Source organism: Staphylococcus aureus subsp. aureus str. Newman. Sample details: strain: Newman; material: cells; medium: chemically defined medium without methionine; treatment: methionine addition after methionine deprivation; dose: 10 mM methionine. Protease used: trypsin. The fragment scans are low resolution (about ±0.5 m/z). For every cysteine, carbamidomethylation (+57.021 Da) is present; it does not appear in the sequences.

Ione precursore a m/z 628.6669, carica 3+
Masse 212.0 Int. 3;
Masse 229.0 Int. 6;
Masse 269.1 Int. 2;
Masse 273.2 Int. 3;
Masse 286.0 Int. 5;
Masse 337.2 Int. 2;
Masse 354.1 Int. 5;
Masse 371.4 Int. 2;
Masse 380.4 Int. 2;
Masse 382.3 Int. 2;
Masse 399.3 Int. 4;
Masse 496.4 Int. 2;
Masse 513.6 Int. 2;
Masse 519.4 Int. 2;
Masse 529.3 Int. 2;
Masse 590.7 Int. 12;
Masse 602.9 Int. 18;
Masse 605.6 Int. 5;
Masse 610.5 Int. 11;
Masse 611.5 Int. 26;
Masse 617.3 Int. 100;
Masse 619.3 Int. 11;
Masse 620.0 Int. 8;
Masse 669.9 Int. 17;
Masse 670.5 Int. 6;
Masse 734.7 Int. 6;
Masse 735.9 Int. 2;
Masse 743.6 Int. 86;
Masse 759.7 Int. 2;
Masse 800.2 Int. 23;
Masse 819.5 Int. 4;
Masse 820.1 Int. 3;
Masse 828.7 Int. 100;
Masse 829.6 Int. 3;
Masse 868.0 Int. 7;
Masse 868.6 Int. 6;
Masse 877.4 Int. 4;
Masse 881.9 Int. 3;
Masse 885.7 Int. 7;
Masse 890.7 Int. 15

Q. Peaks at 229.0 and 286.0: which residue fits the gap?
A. Between the peaks lies a gap of 57.0, matching glycine (G), for which the residue mass is 57.0.

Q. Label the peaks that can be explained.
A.
y9^2: 519.4
y12^2 +TTV: 669.9
y13^2 +F: 743.6
y14^2 +L: 800.2
y15^2 +G: 828.7
y16^2 +N: 885.7
y16^3: 590.7
b2 +NN: 229.0
b3 +G: 286.0
b4 +L: 399.3
y11-H2O^2: 610.5
b2-NH3: 212.0
y11^2 or a6: 619.3

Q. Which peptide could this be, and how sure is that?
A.
* NNGLFTTVYDKTGKPTK 0.99

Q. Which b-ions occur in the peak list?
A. b2, b3 and b4.

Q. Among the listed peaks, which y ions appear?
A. y9, y12, y13, y14, y15 and y16.

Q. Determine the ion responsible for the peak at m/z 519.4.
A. That peak, m/z 519.4, is y9^2: the last 9 residues (YDKTGKPTK), charge 2+.